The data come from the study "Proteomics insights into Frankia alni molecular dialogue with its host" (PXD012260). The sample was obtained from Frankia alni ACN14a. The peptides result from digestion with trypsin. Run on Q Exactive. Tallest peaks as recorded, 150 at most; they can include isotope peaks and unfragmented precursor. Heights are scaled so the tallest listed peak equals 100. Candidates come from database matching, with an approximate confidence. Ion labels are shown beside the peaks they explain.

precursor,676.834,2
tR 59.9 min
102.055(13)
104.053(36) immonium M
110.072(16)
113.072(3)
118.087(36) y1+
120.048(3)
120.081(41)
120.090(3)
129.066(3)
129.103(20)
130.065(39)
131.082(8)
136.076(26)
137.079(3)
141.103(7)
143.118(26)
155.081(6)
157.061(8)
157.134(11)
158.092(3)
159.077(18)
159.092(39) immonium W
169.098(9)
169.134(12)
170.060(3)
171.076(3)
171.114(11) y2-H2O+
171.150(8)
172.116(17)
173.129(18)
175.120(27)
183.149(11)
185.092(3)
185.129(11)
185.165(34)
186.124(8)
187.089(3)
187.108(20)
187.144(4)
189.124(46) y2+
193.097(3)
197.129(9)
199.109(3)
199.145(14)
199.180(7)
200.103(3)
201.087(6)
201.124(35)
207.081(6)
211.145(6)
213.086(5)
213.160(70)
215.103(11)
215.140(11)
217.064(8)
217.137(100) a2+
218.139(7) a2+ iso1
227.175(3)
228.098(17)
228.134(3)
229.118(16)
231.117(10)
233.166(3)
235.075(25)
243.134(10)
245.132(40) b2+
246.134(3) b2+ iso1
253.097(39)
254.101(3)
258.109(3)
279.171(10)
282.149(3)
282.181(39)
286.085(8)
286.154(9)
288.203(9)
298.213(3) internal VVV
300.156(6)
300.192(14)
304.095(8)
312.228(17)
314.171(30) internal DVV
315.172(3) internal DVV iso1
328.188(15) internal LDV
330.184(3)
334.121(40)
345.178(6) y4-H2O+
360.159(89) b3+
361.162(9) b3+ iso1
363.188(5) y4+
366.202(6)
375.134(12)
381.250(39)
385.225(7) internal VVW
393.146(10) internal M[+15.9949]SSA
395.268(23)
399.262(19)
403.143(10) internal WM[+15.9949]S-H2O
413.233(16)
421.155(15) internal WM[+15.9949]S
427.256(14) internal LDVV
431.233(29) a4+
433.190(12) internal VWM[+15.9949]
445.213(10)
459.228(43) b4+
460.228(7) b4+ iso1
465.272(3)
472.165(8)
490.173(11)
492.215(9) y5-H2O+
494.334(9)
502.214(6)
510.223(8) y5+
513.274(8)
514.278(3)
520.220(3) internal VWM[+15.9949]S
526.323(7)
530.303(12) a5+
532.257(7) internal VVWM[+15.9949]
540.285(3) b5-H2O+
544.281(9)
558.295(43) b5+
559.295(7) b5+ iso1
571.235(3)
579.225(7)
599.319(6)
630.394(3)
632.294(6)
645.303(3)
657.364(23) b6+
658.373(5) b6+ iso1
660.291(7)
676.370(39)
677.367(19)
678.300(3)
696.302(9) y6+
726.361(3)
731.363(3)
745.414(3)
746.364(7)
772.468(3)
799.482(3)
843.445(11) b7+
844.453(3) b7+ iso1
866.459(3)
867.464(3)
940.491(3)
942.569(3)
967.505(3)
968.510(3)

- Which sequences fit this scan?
  #1 MLDVVVWM[+15.9949]SSAV (prob. 99%)